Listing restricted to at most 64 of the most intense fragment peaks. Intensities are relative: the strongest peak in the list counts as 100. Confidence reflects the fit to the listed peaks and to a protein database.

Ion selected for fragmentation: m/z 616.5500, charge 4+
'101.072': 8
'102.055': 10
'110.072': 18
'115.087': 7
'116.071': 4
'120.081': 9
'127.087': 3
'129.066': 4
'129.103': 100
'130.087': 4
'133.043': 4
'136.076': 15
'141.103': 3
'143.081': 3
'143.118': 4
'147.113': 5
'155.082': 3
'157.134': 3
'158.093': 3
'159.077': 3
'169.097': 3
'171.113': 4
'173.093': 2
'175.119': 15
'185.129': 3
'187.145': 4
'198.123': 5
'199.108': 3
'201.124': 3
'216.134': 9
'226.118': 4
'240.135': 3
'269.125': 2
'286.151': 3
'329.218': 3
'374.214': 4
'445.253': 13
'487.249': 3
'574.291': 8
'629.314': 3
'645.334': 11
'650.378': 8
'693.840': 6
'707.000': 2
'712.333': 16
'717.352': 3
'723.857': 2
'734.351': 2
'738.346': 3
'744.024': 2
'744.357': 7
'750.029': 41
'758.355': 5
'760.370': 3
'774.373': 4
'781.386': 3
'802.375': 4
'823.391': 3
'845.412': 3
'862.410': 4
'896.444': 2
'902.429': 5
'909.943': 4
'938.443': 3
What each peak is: y1 175.119, y3 374.214, y4 445.253, y5 574.291, y6 645.334, y7 774.373, y8 902.429, y11^2+ 629.314, y12^2+ 693.840, y13^2+ 758.355, y18^3+ 712.333, y19^3+ 750.029, b2 216.134, b3 329.218, b12^2+ 717.352, b13^2+ 781.386, b14^2+ 845.412, b15^2+ 909.943, y1-17 158.093, y2-17 286.151, b2-18 198.123, b2-17 199.108, internal-AA-28 115.087, internal-AA 143.081, internal-LG-28 143.118, internal-LG 171.113, imm. Q 101.072, imm. E 102.055, imm. Y 136.076
Potential peptides: {"SKLGRYNEEERAQQEAEAAQR": "90%"}
Modified residues: none
Molecular formula: C100H163N35O38
Protein match: Tubulin-folding cofactor B (TBCB, Q99426)
Residues whose order the peaks leave open: S1-K2, G4-E8, R11-A12, A19-Q20

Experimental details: Derived from Homo sapiens. Conditions of this sample: material: peripheral blood mononuclear cells; treatment: untreated control; extract: cytoplasmic proteins; method: LC-MS/MS, Q Exactive. The protease used was trypsin. Fragmentation was carried out by HCD.